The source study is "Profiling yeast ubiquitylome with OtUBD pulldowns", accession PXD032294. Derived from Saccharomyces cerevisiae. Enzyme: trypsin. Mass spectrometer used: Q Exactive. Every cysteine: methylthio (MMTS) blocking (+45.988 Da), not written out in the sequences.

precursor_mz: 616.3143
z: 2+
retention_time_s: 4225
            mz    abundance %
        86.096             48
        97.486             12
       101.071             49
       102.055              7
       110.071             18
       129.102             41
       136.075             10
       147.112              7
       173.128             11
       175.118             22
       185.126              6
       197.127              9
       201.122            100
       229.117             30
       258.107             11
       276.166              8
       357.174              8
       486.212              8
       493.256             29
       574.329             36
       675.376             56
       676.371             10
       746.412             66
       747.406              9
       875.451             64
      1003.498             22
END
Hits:
  DLQEATGQLTR (90%)
Monoisotopic mass: 1230.6204 Da | Precursor error: -5.2 ppm | Matched intensity: 81% | Cleavages seen: 7 of 10 | Protein: ATP-dependent permease MDL2, mitochondrial (MDL2, P33311) | Residues: 298-308 | Residues whose order the peaks leave open: D1-L2, G7-L9
Peaks accounted for:
immonium L/I 86.096
immonium Q 101.071
immonium E 102.055
y1 175.118
a2 201.122
b2 229.117
internal-QE 258.107
y2 276.166
b3 357.174
b4 486.212
y9-H2O^2 493.256
y5 574.329
y6 675.376
y7 746.412
y8 875.451
y9 1003.498